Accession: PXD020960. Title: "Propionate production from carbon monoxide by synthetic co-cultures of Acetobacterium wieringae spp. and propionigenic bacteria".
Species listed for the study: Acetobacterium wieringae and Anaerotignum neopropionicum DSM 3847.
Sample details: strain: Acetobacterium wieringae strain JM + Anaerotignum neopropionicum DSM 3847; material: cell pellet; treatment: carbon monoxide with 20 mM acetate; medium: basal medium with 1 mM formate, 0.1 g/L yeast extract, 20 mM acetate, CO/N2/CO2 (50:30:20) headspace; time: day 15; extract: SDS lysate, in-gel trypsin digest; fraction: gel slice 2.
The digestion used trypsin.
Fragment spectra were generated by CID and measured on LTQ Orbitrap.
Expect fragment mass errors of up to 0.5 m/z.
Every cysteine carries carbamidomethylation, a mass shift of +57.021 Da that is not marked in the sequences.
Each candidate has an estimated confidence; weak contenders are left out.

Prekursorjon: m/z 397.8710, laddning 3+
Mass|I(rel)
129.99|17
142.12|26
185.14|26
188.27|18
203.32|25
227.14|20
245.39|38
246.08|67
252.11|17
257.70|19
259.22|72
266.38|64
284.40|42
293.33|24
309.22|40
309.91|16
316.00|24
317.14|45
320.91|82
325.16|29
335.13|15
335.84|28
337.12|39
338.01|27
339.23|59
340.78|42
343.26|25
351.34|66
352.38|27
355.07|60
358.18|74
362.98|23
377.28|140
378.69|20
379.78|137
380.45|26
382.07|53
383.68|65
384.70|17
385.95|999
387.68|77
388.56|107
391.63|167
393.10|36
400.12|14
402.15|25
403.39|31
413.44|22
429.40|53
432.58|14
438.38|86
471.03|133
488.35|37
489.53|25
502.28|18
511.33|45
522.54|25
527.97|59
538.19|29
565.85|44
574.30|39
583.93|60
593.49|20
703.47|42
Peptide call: SDKAEATTAAAR
Confidence: 98%
PTMs: none
Elemental formula: C47H82N16O20
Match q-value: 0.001
Measured neutral mass: 1190.591 Da
Assigned peaks: 246.08 [y2], 317.14 [y3], 402.15 [b4], 438.38 [b9^2]